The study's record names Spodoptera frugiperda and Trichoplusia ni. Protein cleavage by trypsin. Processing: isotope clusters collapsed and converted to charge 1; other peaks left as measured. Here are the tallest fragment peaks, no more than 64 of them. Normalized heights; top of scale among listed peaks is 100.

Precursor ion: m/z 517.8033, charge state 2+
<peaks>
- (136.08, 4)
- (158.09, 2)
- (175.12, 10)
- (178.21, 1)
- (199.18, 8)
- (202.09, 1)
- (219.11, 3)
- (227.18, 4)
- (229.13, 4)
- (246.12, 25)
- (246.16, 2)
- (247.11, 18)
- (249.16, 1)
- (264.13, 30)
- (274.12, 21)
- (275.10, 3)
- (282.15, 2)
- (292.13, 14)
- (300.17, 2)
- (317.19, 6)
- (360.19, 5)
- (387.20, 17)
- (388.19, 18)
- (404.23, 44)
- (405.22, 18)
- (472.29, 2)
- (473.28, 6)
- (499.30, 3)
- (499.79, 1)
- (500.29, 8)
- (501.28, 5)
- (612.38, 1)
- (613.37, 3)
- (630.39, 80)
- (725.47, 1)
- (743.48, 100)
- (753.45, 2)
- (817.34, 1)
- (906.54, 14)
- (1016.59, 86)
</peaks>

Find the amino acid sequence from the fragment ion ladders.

The precursor is at m/z 517.8033, its charge is 2+, and its neutral mass is 1033.592 Da.

y ions read from the C-terminal end; the starting point is water plus a proton (19.018):
y1 175.12: +156.10 = R
y2 246.16: +71.04 = A
y3 317.19: +71.03 = A
y4 404.23: +87.04 = S
y6 630.39: +226.16 = a gap consistent with L/I + L/I
y7 743.48: +113.09 = L/I
y8 906.54: +163.06 = Y
From: last y ion; to: whole peptide (MH+); difference: 128.06 = Q

With a proton (1.007) as the starting point, the b ladder from the N-terminus reads:
b2 292.13: +291.12 = a gap consistent with Q + Y
b3 405.22: +113.09 = L/I

Result: QYL{226.16}SAAR, incomplete where a mass is shown. Read L as L or I.

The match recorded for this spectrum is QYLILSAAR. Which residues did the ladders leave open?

226.16: IL, 226.168 by calculation
Its calculated mass is 1033.592 Da, and the precursor gives 1033.592.

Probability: 99%
Marked peaks: y1 175.12; y2 246.16; y3 317.19; y4 404.23; y6 630.39; y7 743.48; y8 906.54; b2 292.13; b3 405.22; y1-NH3 158.09; y2-NH3 229.13; y3-NH3 300.17; y5-H2O 499.30; y6-H2O 612.38; y7-H2O 725.47; b2-H2O 274.12; b3-H2O 387.20; b3-NH3 388.19; b4-H2O 500.29; b4-NH3 501.28; b5-H2O 613.37; a2 264.13; internal LI-CO 199.18; internal LI 227.18; immonium Y 136.08